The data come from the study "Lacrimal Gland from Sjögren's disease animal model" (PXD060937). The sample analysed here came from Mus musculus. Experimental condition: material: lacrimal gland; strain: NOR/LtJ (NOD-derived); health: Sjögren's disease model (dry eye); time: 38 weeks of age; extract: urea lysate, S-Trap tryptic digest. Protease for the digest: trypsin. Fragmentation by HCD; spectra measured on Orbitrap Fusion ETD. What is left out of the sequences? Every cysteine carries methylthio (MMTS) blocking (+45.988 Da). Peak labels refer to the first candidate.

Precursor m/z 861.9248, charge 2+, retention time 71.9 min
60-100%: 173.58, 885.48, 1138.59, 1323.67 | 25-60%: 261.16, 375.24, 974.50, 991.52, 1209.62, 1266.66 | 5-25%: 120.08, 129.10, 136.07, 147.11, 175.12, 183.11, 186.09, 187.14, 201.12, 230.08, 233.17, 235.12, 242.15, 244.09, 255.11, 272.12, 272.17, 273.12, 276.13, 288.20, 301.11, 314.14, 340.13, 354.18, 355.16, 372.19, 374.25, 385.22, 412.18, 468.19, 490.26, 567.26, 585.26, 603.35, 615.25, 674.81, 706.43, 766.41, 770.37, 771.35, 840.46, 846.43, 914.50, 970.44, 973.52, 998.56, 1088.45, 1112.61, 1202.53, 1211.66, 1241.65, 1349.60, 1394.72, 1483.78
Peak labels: 175.12 is y1 +R, 288.20 is y2 +L, 375.24 is y3 +S, 490.26 is y4 +D, 603.35 is y5 +L, 766.41 is y6 +Y, 991.52 is y8 +QP, 1138.59 is y9 +F, 1209.62 is y10 +A, 1266.66 is y11 +G, 1323.67 is y12 +G, 1394.72 is y13 +A, 272.12 is b3 +VGD, 585.26 is b8, 846.43 is y7-NH3, 973.52 is y8-H2O, 974.50 is y8-NH3, 567.26 is b8-H2O, 129.10 is a2, 183.11 is int SL-H2O, 186.09 is int GAG, 201.12 is int SL, 230.08 is int GDG, 244.09 is int DGA, 276.13 is int FQ, 301.11 is int GDGA, 120.08 is imm. F, 136.07 is imm. Y
Suggested sequence: VGDGAGGAFQPYLDSLR, 99%
PTMs: none; Calculated monoisotopic mass: 1721.8373 Da; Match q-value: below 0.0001; Protein match: Signal recognition particle receptor subunit beta (Srprb, P47758); Position in protein: 9-25; Protein's organism: Mus musculus; Precursor neutral mass: 1721.835 Da; Stretches of unproven order: V1-D3, Q10-P11